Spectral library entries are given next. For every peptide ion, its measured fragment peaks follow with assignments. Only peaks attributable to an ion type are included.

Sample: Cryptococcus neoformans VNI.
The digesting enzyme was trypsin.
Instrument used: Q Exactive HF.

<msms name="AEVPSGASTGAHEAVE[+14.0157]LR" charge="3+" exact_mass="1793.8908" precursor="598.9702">
<peak_mz>70.0657 72.0814 84.0446 86.0969 102.0553 110.0713 157.0972 169.1332 173.0920 175.1188 185.0923 197.1279 201.0869 216.1342 242.1132 272.1600 288.2019 300.1549 313.1503 400.1802 431.2599 499.2544 532.2787 601.3660 627.8270 656.3374 699.8522 739.3719 748.3770 797.9085</peak_mz>
<h>15.0 34.2 1.4 6.9 2.5 1.8 2.8 1.3 15.0 4.1 4.4 2.1 100.0 1.8 1.3 4.3 1.0 21.0 2.8 1.1 3.1 13.8 2.2 1.6 1.2 5.7 4.5 1.6 24.2 1.8</h>
<annotation>"P immonium" "V immonium" "E-H2O immonium" "L/I immonium" "E immonium" "H immonium" "int(PS-CO)" "int(VP-CO)" "a2" "y1" "int(PS)" "int(VP)" "b2" "y3^2" "int(PSG)" "a3" "y2" "b3" "int(PSGA)" "int(PSGAS)" "y3" "y15^3" "y16^3" "y5" "y12^2" "y13^2" "y14^2" "y15-H2O^2" "y15^2" "y16^2"</annotation>
</msms>
Reliability: 90%